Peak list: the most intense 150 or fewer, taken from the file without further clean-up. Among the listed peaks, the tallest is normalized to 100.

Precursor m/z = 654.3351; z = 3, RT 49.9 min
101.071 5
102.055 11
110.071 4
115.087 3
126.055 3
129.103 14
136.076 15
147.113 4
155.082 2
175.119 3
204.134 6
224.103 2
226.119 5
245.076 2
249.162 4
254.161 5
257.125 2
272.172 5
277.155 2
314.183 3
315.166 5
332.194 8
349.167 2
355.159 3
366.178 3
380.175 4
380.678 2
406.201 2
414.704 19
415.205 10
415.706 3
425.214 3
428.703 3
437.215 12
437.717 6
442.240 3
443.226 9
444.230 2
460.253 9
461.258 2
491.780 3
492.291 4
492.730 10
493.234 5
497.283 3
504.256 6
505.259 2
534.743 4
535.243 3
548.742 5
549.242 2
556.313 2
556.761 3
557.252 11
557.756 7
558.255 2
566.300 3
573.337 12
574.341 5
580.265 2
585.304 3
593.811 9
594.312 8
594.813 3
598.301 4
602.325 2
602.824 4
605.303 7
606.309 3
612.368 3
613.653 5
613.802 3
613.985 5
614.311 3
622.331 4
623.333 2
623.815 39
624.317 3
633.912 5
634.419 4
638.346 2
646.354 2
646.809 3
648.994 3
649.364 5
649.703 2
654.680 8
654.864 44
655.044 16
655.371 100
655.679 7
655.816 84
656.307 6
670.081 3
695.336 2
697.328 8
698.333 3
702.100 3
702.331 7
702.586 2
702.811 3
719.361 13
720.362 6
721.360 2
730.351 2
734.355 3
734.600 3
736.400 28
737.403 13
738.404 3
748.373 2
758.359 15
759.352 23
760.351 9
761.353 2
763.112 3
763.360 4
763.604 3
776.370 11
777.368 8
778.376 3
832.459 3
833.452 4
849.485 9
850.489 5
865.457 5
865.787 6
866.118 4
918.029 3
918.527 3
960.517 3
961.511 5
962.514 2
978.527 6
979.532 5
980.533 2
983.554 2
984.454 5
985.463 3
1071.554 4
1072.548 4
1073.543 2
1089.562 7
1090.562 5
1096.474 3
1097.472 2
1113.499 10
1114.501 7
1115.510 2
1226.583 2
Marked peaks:
147.113: y1 +K
204.134: y2 +G
332.194: y3 +Q
460.253: y4 +Q
573.337: y5 +I
736.400: y6 +Y
849.485: y7 +I
960.517: y8 +E[Dehydrated]
254.161: b2 +RP
504.256: b4 +SY
605.303: b5 +T
776.370: b7 +NG
437.215: b8^2 +P
556.761: b10^2 +QE[Dehydrated]
129.103: y1-H2O
314.183: y3-H2O
315.166: y3-NH3
442.240: y4-H2O
443.226: y4-NH3
556.313: y5-NH3
832.459: y7-NH3
1071.554: y9-NH3
758.359: b7-H2O
380.175: b7-NH3^2
428.703: b8-NH3^2
984.454: b9-NH3
492.730: b9-NH3^2
748.373: a7
155.082: GP internal
226.119: PQ internal
249.162: IY-CO internal
257.125: QQ internal
277.155: IY internal
101.071: Imm-Q
136.076: Imm-Y
380.678: b7-NH3^2+i
437.717: b8^2+i
444.230: y4-NH3+i
461.258: y4+i
493.234: b9-NH3^2+i
505.259: b4+i
574.341: y5+i
606.309: b5+i
737.403: y6+i
738.404: y6+2i
777.368: b7+i
778.376: b7+2i
850.489: y7+i
985.463: b9-NH3+i
1072.548: y9-NH3+i
1073.543: y9-NH3+2i
Suggested sequence: RPSYTNGPQE[Dehydrated]IYIQQGK - 0.70
Neutral mass: 1959.983 Da

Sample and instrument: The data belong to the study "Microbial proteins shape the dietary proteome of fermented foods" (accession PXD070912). Sample details: material: tempeh; extract: SDS lysate, S-Trap tryptic peptides. The digest was prepared with trypsin. Data were collected with HCD fragmentation on Orbitrap Exploris 480.